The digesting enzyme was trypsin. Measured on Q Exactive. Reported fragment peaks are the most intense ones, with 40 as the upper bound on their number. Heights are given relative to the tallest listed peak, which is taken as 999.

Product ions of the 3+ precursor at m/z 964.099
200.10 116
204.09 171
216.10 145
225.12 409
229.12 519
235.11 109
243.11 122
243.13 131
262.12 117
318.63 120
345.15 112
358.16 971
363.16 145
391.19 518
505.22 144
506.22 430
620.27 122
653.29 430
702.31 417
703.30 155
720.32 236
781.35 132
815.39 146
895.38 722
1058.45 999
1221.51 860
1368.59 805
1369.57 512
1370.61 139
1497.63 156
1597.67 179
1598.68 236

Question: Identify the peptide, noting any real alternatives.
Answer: (ac)-SLDFNTLAQNFTQFYYNQFDTDR [confident]

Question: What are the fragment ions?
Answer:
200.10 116 AQ internal
204.09 171 unknown
216.10 145 NT internal
225.12 409 b2-H2O
229.12 519 LD internal
235.11 109 unknown
243.11 122 QN internal
243.13 131 b2
262.12 117 FN internal
318.63 120 y5-NH3++
345.15 112 FNT-H2O internal
358.16 971 b3
363.16 145 FNT internal
391.19 518 y3
505.22 144 b4
506.22 430 y4
620.27 122 unknown
653.29 430 y5
702.31 417 b6-H2O
703.30 155 unknown
720.32 236 b6
781.35 132 y6
815.39 146 b7-H2O
895.38 722 y7
1058.45 999 y8
1221.51 860 y9
1368.59 805 y10
1369.57 512 unknown
1370.61 139 unknown
1497.63 156 unknown
1597.67 179 y12
1598.68 236 y12 isotope

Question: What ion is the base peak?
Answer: The signal at m/z 1058.45 corresponds to y8, namely the last 8 residues (YNQFDTDR), charge 1+.